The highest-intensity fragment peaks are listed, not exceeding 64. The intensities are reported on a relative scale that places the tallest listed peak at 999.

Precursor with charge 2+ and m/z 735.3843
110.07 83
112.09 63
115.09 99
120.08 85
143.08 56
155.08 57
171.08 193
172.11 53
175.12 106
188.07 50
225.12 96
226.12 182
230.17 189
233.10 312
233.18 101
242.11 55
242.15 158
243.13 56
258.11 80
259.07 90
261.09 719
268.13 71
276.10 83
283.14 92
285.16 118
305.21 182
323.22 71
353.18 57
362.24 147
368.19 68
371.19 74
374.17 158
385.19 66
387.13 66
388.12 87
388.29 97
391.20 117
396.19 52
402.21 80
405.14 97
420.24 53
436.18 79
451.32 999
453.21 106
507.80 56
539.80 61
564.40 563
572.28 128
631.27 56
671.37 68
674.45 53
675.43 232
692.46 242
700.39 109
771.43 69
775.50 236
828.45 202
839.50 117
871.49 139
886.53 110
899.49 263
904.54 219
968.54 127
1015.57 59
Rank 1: MELQEM(+15.99)QLK(+304.21) (50%); else MEIQEM(+15.99)QLK(+304.21) (50%)
Mass alone cannot separate the I and L versions.
Neutral mass: 1468.754 Da
Labelled peaks for the leading candidate: 233.10 -> a2, 261.09 -> b2, 305.21 -> cleaved tag, 353.18 -> ELQ-H2O internal, 371.19 -> ELQ internal, 374.17 -> b3, 387.13 -> QEM(+15.99)-H2O internal, 405.14 -> QEM(+15.99) internal, 451.32 -> y1, 539.80 -> y6-H2O++, 564.40 -> y2, 631.27 -> b5, 674.45 -> y3-H2O, 675.43 -> y3-NH3, 692.46 -> y3, 775.50 -> y4-CH4SO, 839.50 -> y4, 904.54 -> y5-CH4SO, 968.54 -> y5

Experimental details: The sample derives from Homo sapiens. Proteins were digested with trypsin. The spectra come from Orbitrap Exploris 480, and fragmentation was by HCD.